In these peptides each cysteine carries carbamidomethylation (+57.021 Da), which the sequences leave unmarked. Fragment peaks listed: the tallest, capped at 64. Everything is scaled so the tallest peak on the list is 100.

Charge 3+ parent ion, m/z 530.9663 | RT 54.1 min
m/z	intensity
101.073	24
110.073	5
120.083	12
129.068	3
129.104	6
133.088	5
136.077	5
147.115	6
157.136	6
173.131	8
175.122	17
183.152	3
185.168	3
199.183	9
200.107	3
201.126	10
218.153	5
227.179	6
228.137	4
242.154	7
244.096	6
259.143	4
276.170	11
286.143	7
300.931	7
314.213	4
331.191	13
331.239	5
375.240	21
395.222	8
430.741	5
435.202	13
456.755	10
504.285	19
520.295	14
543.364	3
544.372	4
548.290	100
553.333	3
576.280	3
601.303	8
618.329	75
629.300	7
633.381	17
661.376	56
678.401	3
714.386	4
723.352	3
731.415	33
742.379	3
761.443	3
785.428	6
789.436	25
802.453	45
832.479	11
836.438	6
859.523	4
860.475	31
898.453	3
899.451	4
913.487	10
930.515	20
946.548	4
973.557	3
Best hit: RDYLIQALNEVTR, probability 99%
Monoisotopic mass: 1589.8526 Da; Matched intensity: 84%; Bond coverage: 10 of 12; Order not shown by the fragments: R1-Y3
Ion assignments:
| m/z | ion |
|---|---|
| 548.29 | b4 |
| 618.33 | y5 |
| 661.38 | b5 |
| 802.45 | y7 |
| 731.42 | y6 |
| 860.48 | b7 |
| 789.44 | b6 |
| 101.07 | immonium Q |
| 375.24 | y3 |
| 930.52 | y8 |
| 504.29 | y4 |
| 175.12 | y1 |
| 633.38 | a5 |
| 520.30 | a4 |
| 331.19 | b5 2+ |
| 435.20 | b3 |
| 276.17 | y2 |
| 832.48 | a7 |
| 201.13 | VT internal |
| 913.49 | y8-NH3 |
| 456.76 | y8-H2O 2+ |
| 199.18 | LI-CO internal |
| 395.22 | b6 2+ |
| 601.30 | y5-NH3 |
| 173.13 | VT-CO internal |
| 242.15 | IQ internal |
| 244.10 | NE internal |
| 785.43 | y7-NH3 |
| 227.18 | LI internal |
| 430.74 | b7 2+ |
| 136.08 | immonium Y |
| 259.14 | y2-NH3 |
| 714.39 | y6-NH3 |
| 228.14 | LN internal |
| 973.56 | b8 |
| 761.44 | a6 |
| 200.11 | QA internal |

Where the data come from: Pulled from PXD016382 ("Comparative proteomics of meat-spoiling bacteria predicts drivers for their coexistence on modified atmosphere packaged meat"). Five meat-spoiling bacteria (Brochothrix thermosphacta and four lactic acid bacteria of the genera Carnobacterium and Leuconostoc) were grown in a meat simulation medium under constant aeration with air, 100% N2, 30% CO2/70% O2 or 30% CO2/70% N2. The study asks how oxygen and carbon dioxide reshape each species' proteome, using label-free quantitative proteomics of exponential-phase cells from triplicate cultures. The sample: material: bacterial cells; medium: meat simulation medium; time: exponential growth phase. Digestion was done with trypsin. Precursors were fragmented using HCD; instrument: Q Exactive HF-X.